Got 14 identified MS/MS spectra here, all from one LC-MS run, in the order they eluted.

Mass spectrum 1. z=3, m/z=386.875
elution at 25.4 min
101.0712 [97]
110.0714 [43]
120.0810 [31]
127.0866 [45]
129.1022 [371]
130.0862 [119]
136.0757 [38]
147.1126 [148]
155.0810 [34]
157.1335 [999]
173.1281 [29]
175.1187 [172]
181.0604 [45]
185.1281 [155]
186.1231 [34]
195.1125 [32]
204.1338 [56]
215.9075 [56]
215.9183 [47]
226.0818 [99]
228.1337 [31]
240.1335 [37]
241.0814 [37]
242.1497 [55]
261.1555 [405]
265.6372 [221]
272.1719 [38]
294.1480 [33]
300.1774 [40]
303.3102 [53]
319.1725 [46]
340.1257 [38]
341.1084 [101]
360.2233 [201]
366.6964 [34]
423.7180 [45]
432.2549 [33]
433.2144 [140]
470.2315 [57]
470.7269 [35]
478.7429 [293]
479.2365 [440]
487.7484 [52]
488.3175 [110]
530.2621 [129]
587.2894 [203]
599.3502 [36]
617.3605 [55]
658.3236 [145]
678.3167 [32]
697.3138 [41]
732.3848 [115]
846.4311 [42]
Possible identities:
  AIQNDEKVGGK (prob. 99%)
Modified residues: none
Formula: C48H83N15O18
Precursor neutral mass: 1157.603 Da
Residues the ladder does not order: A1-I2
Identified fragments: 157.1335 a2; 479.2365 y9-NH3^2; 261.1555 y3; 129.1022 y1-H2O; 478.7429 y9-H2O^2; 360.2233 y4; 185.1281 b2; 147.1126 y1; 130.0862 y1-NH3; 732.3848 y7; 488.3175 y5; 101.0712 immonium Q; 204.1338 y2; 617.3605 y6; 242.1497 int. IQ; 487.7484 y9^2; 423.7180 y8^2; 846.4311 y8; 300.1774 y6-H2O^2; 599.3502 y6-H2O; 186.1231 y2-H2O; 366.6964 y7^2

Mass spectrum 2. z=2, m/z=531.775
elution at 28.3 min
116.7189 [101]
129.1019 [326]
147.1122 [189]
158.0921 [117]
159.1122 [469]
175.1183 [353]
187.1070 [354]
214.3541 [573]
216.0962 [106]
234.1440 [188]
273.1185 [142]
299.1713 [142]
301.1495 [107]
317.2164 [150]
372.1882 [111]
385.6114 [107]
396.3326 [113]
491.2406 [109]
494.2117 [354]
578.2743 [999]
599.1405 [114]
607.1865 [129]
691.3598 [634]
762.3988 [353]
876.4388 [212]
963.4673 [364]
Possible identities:
  VSNAISQESK (prob. 99%)
Modified residues: none
Formula: C43H75N13O18
Precursor neutral mass: 1061.535 Da
Residues the ladder does not order: Q7-E8
Identified fragments: 578.2743 y5; 691.3598 y6; 159.1122 a2; 963.4673 y9; 187.1070 b2; 762.3988 y7; 129.1019 y1-H2O; 876.4388 y8; 147.1122 y1; 234.1440 y2; 299.1713 int. NAI; 273.1185 int. SNA; 372.1882 b4; 491.2406 y4; 301.1495 b3; 216.0962 int. SQ

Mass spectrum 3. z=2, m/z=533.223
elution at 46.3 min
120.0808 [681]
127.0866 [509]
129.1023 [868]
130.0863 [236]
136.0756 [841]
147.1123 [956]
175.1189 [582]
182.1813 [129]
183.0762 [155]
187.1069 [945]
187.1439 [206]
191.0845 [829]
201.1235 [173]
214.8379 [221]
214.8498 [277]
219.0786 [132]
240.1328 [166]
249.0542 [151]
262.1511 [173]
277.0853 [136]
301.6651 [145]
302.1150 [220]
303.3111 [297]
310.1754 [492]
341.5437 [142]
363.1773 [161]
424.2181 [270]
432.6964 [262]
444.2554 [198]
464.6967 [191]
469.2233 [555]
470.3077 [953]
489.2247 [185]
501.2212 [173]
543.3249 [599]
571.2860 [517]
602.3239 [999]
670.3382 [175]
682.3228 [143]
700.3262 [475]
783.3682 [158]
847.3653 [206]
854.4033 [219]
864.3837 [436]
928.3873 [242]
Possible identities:
  M(ox)AM(ox)EFNYK (prob. 99%)
Modified residues: oxidation on M1 and oxidation on M3
Formula: C46H68N10O15S2
Precursor neutral mass: 1064.431 Da
Residues the ladder does not order: M1-A2
Identified fragments: 147.1123 y1; 129.1023 y1-H2O; 136.0756 immonium Y; 191.0845 a2; 120.0808 immonium F; 571.2860 y4; 310.1754 y2; 700.3262 y5; 424.2181 y3; 130.0863 y1-NH3; 302.1150 b3-CH4SO; 854.4033 y7-CH4SO; 847.3653 y6; 501.2212 precursor-CH4SO^2; 783.3682 y6-CH4SO; 682.3228 y5-H2O; 219.0786 b2

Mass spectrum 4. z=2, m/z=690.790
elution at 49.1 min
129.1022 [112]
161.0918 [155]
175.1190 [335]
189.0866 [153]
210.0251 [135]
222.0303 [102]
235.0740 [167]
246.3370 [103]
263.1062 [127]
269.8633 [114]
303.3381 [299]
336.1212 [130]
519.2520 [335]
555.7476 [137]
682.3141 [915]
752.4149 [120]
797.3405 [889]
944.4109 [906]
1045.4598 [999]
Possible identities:
  TSM(ox)TFDYSQER (prob. 99%)
Modified residues: oxidation on M3
Formula: C57H85N15O23S
Precursor neutral mass: 1379.565 Da
Residues the ladder does not order: T1-S2, S8-E10
Identified fragments: 1045.4598 y8; 682.3141 y5; 944.4109 y7; 797.3405 y6; 175.1190 y1; 519.2520 y4; 235.0740 int. SM(ox); 161.0918 a2; 189.0866 b2; 336.1212 b3

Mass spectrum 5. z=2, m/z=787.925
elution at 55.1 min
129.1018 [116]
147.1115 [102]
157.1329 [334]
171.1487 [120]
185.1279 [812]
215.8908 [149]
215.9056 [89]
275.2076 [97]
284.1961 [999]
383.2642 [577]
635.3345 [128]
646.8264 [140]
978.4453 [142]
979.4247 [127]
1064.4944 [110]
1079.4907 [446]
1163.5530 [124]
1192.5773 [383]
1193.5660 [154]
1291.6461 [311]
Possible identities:
  ALVVITDNNSGTDKK (prob. 99%)
Modified residues: none
Formula: C66H115N19O25
Precursor neutral mass: 1573.835 Da
Residues the ladder does not order: A1-L2, D7-N9, S10-D13
Identified fragments: 284.1961 b3; 185.1279 b2; 383.2642 b4; 1079.4907 y10; 1192.5773 y11; 157.1329 a2; 1291.6461 y12; 978.4453 y9; 635.3345 y6; 129.1018 y1-H2O; 147.1115 y1; 275.2076 y2

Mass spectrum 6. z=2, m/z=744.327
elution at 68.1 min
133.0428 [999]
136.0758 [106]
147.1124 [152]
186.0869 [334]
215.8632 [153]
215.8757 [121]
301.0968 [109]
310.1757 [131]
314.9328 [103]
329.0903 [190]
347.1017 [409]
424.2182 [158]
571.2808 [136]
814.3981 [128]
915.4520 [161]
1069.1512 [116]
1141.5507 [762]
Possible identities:
  EGC(cam)PETNYLNYK (prob. 99%)
Modified residues: carbamidomethylation on C3
Formula: C64H94N16O23S
Precursor neutral mass: 1486.639 Da
Residues the ladder does not order: E1-C3, P4-E5, T6-L9
Identified fragments: 133.0428 immonium C(cam); 1141.5507 y9; 347.1017 b3; 329.0903 b3-H2O; 915.4520 y7; 424.2182 y3; 147.1124 y1; 571.2808 y9^2; 310.1757 y2; 136.0758 immonium Y

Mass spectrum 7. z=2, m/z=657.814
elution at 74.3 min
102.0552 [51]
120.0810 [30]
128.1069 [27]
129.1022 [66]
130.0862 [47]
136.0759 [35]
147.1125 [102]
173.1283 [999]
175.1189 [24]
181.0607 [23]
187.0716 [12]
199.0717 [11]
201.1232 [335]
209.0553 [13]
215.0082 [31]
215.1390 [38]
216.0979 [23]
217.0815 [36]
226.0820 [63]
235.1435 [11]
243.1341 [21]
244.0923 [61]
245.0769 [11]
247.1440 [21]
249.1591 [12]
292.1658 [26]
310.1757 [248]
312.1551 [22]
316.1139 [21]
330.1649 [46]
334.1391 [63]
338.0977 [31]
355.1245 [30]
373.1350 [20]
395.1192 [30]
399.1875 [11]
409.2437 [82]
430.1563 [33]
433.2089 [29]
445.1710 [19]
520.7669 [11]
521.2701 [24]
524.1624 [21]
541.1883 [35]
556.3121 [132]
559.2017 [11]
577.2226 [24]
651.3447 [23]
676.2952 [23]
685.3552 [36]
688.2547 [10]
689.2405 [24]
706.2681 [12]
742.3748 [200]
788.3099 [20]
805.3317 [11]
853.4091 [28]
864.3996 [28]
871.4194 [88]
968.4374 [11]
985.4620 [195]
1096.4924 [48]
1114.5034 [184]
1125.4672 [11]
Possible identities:
  SLENEGEFVYK (prob. 99%)
Modified residues: none
Formula: C59H87N13O21
Precursor neutral mass: 1313.613 Da
Residues the ladder does not order: S1-L2
Identified fragments: 173.1283 a2; 201.1232 b2; 310.1757 y2; 742.3748 y6; 985.4620 y8; 1114.5034 y9; 556.3121 y4; 147.1125 y1; 871.4194 y7; 409.2437 y3; 129.1022 y1-H2O; 334.1391 int. GEF; 226.0820 int. EN-H2O; 244.0923 int. EN; 102.0552 immonium E; 1096.4924 y9-H2O; 130.0862 y1-NH3; 330.1649 b3; 215.1390 int. LE-CO; 685.3552 y5; 136.0759 immonium Y; 430.1563 int. ENEG; 120.0810 immonium F; 355.1245 int. ENE-H2O; 433.2089 int. GEFV; 853.4091 y7-H2O; 292.1658 y2-H2O; 216.0979 int. EN-CO; 312.1551 b3-H2O; 316.1139 int. EGE; 247.1440 int. FV; 243.1341 int. LE; 373.1350 int. ENE; 187.0716 int. EG; 968.4374 y8-NH3

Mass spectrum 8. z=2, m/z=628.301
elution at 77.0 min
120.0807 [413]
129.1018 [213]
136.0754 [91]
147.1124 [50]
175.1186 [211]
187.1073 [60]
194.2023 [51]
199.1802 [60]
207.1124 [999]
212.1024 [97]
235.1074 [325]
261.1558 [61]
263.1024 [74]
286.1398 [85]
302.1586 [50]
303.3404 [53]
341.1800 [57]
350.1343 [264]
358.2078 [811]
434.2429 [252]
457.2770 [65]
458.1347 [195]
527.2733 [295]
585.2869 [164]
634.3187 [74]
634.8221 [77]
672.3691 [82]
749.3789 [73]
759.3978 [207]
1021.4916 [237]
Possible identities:
  SFDFSTNVPNK (prob. 99%)
Modified residues: none
Formula: C56H82N14O19
Precursor neutral mass: 1254.587 Da
Residues the ladder does not order: S1-F2, T6-N7
Identified fragments: 207.1124 a2; 358.2078 y3; 120.0807 immonium F; 235.1074 b2; 350.1343 b3; 1021.4916 y9; 129.1018 y1-H2O; 759.3978 y7; 212.1024 int. PN; 672.3691 y6; 263.1024 int. FD; 457.2770 y4; 261.1558 y2; 341.1800 y3-NH3; 147.1124 y1

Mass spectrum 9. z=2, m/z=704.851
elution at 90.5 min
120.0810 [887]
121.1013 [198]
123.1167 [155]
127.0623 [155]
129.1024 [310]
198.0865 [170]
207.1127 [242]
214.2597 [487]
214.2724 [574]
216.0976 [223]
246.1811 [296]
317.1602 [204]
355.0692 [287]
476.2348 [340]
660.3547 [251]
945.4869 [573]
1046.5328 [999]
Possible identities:
  GASFTGDIAIDDVK (prob. 90%)
Modified residues: none
Formula: C61H97N15O23
Precursor neutral mass: 1407.687 Da
Residues the ladder does not order: G1-S3, G6-I8, A9-I10, V13-K14
Identified fragments: 1046.5328 y10; 120.0810 immonium F; 945.4869 y9; 476.2348 y4; 129.1024 y1-H2O; 246.1811 y2; 660.3547 y6; 216.0976 b3; 198.0865 b3-H2O

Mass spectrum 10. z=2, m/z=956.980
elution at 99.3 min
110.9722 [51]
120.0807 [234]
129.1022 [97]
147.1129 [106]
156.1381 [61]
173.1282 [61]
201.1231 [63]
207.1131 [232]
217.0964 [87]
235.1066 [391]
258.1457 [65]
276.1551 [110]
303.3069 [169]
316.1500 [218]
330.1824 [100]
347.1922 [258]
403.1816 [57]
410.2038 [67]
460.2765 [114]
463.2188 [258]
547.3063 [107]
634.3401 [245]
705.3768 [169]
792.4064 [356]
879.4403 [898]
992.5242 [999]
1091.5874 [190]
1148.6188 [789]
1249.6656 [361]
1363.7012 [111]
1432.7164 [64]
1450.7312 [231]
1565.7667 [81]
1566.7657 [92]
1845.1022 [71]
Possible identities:
  FSLDSNTGVLSSASSLAEK (prob. 99%)
Modified residues: none
Formula: C81H133N21O32
Precursor neutral mass: 1911.945 Da
Residues the ladder does not order: F1-S2
Identified fragments: 992.5242 y10; 879.4403 y9; 1148.6188 y12; 235.1066 b2; 1249.6656 y13; 792.4064 y8; 347.1922 y3; 463.2188 b4; 634.3401 y6; 120.0807 immonium F; 207.1131 a2; 1450.7312 y15; 316.1500 int. SLD; 1091.5874 y11; 705.3768 y7; 460.2765 y4; 1363.7012 y14; 276.1551 y2; 547.3063 y5; 147.1129 y1; 330.1824 b3-H2O; 129.1022 y1-H2O; 1566.7657 b16; 217.0964 b2-H2O; 1565.7667 y16; 258.1457 y2-H2O; 1432.7164 y15-H2O; 201.1231 int. SL; 173.1282 int. SL-CO; 403.1816 int. SLDS

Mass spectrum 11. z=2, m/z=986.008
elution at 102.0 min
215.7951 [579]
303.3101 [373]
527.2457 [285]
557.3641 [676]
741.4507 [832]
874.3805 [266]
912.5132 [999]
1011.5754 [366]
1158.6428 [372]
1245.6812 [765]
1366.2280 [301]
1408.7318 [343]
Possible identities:
  SSSSTLYSFVGNPSPVTIK (prob. 90%)
Modified residues: none
Formula: C88H139N21O30
Precursor neutral mass: 1970.001 Da
Residues the ladder does not order: S1-L6, G11-N12, P13-S14, P15-K19
Identified fragments: 912.5132 y9; 741.4507 y7; 1245.6812 y12; 557.3641 y5; 1158.6428 y11; 1011.5754 y10; 1408.7318 y13

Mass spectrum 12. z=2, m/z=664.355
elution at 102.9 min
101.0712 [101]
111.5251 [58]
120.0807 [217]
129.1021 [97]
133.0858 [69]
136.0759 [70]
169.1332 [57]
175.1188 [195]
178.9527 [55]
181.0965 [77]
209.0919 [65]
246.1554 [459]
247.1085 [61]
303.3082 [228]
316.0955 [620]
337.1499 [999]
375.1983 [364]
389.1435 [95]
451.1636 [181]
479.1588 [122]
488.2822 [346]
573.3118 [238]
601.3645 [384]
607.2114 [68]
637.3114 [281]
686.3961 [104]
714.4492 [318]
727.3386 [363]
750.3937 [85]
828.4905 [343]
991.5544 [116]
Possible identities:
  (pyro)-QPQYNLLIEAR (prob. 99%)
Modified residues: cyclisation to pyroglutamate on the N-terminus
Formula: C60H94N16O18
Precursor neutral mass: 1326.695 Da
Residues the ladder does not order: Q1-P2
Identified fragments: 337.1499 b3; 246.1554 y2; 601.3645 y5; 375.1983 y3; 727.3386 b6; 488.2822 y4; 828.4905 y7; 714.4492 y6; 175.1188 y1; 991.5544 y8; 101.0712 immonium Q; 181.0965 a2; 136.0759 immonium Y; 209.0919 b2

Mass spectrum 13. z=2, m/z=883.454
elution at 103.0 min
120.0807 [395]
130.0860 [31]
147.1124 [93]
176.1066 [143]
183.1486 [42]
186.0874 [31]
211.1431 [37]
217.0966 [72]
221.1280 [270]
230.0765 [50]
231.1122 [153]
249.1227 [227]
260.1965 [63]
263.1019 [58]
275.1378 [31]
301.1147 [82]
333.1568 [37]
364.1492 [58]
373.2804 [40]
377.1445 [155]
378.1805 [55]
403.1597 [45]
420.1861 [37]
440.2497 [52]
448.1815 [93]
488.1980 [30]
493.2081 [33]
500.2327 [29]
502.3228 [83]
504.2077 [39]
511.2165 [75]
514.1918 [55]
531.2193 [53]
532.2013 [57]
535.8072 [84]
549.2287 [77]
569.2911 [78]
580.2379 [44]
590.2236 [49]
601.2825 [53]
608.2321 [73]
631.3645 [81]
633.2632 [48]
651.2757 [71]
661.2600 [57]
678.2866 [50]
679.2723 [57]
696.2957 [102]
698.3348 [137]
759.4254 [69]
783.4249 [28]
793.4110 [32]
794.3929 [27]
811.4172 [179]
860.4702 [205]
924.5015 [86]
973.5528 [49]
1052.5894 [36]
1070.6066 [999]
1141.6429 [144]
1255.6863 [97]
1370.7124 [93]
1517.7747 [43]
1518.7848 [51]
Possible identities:
  FTFDNAPITQEELIK (prob. 99%)
Modified residues: none
Formula: C81H124N18O26
Precursor neutral mass: 1764.893 Da
Residues the ladder does not order: F1-T2
Identified fragments: 1070.6066 y9; 120.0807 immonium F; 221.1280 a2; 249.1227 b2; 860.4702 y7; 377.1445 int. FDN; 231.1122 b2-H2O; 1141.6429 y10; 698.3348 int. PITQEE; 696.2957 b6; 1255.6863 y11; 147.1124 y1; 1370.7124 y12; 448.1815 int. FDNA; 535.8072 y9^2; 502.3228 y4; 301.1147 int. DNA; 631.3645 y5; 569.2911 int. PITQE; 511.2165 b4; 608.2321 b5-NH3; 759.4254 y6; 260.1965 y2; 263.1019 int. FD; 364.1492 int. TFD; 679.2723 b6-NH3; 378.1805 b3-H2O; 440.2497 int. PITQ; 1518.7848 y13 M+1; 230.0765 int. DN; 678.2866 b6-H2O; 973.5528 y8; 1517.7747 y13; 183.1486 int. PI-CO; 373.2804 y3; 211.1431 int. PI; 1052.5894 y9-H2O; 493.2081 b4-H2O; 186.0874 int. NA; 130.0860 y1-NH3; 488.1980 int. TQEE; 500.2327 int. QEEL

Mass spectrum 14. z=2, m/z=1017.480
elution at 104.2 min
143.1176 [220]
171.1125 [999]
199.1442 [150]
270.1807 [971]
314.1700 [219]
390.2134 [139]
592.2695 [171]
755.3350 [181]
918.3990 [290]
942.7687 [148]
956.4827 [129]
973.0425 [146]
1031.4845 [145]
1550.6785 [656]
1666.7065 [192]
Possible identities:
  AVVVDPSDGYLYYSDWGK (prob. 90%)
Modified residues: none
Formula: C95H132N20O30
Precursor neutral mass: 2032.945 Da
Residues the ladder does not order: A1-V2, V4-D5, P6-Y10, S14-D15, W16-K18
Identified fragments: 171.1125 b2; 270.1807 b3; 1550.6785 y13; 918.3990 y7; 143.1176 a2; 314.1700 int. VVD; 755.3350 y6; 592.2695 y5; 199.1442 int. VV; 1031.4845 y8; 390.2134 y3

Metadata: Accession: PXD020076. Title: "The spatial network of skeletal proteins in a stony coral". Source species: Stylophora pistillata. Sample details: material: skeleton (cleaned skeletal powder); treatment: BS3 cross-linking; extract: EDTA-soluble skeletal organic matrix. The proteins had been digested by trypsin. MS used: Q Exactive HF.